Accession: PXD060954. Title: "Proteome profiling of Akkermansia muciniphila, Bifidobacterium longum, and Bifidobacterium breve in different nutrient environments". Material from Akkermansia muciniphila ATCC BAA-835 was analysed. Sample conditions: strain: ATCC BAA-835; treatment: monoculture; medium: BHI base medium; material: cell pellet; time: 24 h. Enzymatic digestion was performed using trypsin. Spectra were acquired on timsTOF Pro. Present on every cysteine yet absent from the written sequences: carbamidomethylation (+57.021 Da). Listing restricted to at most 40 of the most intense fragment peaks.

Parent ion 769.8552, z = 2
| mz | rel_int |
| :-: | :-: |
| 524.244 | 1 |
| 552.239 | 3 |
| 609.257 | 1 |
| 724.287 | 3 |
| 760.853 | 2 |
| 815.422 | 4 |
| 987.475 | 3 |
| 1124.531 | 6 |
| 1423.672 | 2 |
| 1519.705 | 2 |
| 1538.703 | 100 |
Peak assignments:
815.422,y7+
987.475,y9+
1124.531,y10+
1423.672,y13+
552.239,b5+
609.257,b6+
724.287,b7+
524.244,a5+
760.853,precursor-H2O++
1538.703,precursor+
Proposed peptide: DGLEHGDPEETIAR
Estimated confidence: strong
Close rivals: -
Modified residues: none
Theoretical neutral mass: 1537.7009 Da
Precursor error: -3.3 ppm
Matched intensity: 98%
Backbone bonds with an ion: 5 of 13
Organism: Akkermansia muciniphila